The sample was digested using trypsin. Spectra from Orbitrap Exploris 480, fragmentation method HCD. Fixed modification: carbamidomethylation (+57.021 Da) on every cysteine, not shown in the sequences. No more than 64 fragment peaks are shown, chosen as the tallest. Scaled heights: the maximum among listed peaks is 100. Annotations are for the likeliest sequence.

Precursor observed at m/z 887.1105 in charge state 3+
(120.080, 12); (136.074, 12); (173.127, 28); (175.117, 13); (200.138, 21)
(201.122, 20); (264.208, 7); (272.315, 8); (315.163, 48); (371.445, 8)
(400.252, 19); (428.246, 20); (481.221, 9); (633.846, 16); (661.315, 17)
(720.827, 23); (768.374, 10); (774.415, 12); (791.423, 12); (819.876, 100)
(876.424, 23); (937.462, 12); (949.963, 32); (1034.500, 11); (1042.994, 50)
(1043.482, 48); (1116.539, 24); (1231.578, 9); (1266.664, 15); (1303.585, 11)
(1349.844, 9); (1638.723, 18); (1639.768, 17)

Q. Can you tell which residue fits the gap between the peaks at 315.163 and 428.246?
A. The observed gap, 113.083, agrees with the residue mass of leucine or isoleucine (L/I), 113.084.

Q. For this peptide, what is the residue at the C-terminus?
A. Arginine (R).

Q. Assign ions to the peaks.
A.
mz,ion
175.117,y1 +R
661.315,y7
774.415,y8 +L
937.462,y9 +Y
1303.585,y13
720.827,y14^2 +H
1638.723,y16 +PT
819.876,y16^2
876.424,y17^2 +L
949.963,y18^2 +F
1042.994,y19^2 +W
1116.539,y20^2 +F
201.122,b2 +SL
315.163,b3 +N
428.246,b4 +I
173.127,a2
400.252,a4
481.221,internal FWF
120.080,F immonium
136.074,Y immonium

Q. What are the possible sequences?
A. SLNIFWFLPTHGDGHYLGTAEGAR
Match confidence: 0.99
Alternatives: none close

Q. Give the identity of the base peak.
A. m/z 819.876 is y16^2: the last 16 residues (PTHGDGHYLGTAEGAR), charge 2+.

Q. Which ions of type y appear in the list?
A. y1, y7, y8, y9, y13, y14, y16, y17, y18, y19 and y20.

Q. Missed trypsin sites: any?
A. Missed sites: 0.

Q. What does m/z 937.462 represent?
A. It is y9 at m/z 937.462: the last 9 residues (YLGTAEGAR), charge 1+.